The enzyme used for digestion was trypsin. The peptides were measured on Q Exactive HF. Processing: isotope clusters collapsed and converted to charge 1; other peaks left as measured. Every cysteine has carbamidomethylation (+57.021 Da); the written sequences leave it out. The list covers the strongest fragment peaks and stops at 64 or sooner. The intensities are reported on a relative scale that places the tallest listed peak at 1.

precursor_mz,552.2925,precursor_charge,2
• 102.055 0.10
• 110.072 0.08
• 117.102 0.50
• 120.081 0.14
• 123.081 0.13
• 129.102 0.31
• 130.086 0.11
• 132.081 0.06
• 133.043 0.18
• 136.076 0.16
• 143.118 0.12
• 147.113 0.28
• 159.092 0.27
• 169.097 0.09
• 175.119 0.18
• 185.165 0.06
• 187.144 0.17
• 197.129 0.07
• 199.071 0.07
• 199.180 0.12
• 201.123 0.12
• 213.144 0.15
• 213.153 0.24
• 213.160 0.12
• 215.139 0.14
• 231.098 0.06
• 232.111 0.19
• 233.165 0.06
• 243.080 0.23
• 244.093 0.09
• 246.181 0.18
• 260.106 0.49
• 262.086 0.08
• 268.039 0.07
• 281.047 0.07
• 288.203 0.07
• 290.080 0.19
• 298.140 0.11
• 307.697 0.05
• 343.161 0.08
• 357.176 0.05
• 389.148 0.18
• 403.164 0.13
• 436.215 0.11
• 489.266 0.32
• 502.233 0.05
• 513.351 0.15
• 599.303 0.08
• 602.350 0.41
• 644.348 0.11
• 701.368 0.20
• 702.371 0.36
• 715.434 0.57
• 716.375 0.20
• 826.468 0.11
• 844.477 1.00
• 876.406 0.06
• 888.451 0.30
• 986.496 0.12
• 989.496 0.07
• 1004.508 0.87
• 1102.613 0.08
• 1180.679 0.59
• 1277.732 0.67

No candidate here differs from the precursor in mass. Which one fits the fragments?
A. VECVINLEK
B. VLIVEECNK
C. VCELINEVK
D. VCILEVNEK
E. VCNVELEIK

It is C, VCELINEVK. Matched b and y ions per candidate: 4 for A, 3 for B, 10 for C, 5 for D and 4 for E.

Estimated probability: 0.99
Assignments: {"imm. E": 102.055, "y1-H2O+": 129.102, "y1-NH3+": 130.086, "imm. C(cam)": 133.043, "y1+": 147.113, "a2+": 232.111, "y2+": 246.181, "b2+": 260.106, "int(NEV)": 343.161, "int(INE)": 357.176, "b3+": 389.148, "int(CEL)": 403.164, "y4+": 489.266, "b4+": 502.233, "y5+": 602.350, "y6+": 715.434, "y7-H2O+": 826.468, "y7+": 844.477, "y8-H2O+": 986.496, "y8+": 1004.508}